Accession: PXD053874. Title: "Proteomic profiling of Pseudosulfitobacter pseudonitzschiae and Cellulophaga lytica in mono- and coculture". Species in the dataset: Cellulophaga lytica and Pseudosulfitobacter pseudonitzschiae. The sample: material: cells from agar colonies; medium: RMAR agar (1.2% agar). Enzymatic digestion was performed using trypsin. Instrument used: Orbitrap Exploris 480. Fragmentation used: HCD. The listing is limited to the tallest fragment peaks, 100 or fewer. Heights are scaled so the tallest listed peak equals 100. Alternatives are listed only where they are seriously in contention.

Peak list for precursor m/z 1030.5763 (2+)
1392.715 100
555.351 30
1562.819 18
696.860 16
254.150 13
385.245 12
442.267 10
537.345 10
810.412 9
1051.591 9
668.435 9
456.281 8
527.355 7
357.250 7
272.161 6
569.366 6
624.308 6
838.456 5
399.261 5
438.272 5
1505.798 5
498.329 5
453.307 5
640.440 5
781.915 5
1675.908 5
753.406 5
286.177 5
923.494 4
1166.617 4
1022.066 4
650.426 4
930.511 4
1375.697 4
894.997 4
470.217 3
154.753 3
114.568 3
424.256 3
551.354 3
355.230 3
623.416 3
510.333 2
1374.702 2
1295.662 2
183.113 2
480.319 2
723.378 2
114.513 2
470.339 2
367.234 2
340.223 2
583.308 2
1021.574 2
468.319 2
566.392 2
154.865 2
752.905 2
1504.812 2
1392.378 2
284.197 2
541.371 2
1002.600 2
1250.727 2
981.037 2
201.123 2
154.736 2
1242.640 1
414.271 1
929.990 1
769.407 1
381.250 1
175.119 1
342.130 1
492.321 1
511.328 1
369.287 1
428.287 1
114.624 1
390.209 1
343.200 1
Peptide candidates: {"VTALLGIPEDKISVSFQSR": "very strong, 99%"}
Modified residues: none
Formula: C92H154N24O29
Theoretical neutral mass: 2059.1314 Da
Precursor mass error: +3.2 ppm
Share of listed intensity explained: 80%
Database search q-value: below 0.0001
Source protein: Ferrochelatase (hemH, F0R9N5)
Position in protein: 234-252
Precursor neutral mass: 2059.138 Da
Labelled peaks: {"y12": 1392.715, "b6": 555.351, "y14": 1562.819, "y12^2+": 696.860, "b3-H2O": 254.150, "b4": 385.245, "b6-H2O": 537.345, "y7": 810.412, "y9": 1051.591, "b7": 668.435, "a6": 527.355, "a4": 357.250, "b3": 272.161, "y5": 624.308, "y15^2+": 838.456, "TALL internal": 399.261, "y13": 1505.798, "b5": 498.329, "a7": 640.440, "y14^2+": 781.915, "y15": 1675.908, "y13^2+": 753.406, "TAL internal": 286.177, "y8": 923.494, "y10": 1166.617, "p-NH3^2+": 1022.066, "b7-H2O": 650.426, "y17^2+": 930.511, "y12-NH3": 1375.697, "y16^2+": 894.997, "y12-H2O": 1374.702, "y11": 1295.662, "b2-H2O": 183.113, "b5-H2O": 480.319, "y6": 723.378, "b4-H2O": 367.234, "PEDKI internal": 583.308, "p-H2O^2+": 1021.574, "LLG internal": 284.197, "b12": 1250.727, "y18^2+": 981.037, "b2": 201.123, "LGIP internal": 381.250, "y1": 175.119, "PED internal": 342.130, "KISV internal": 428.287, "y3": 390.209}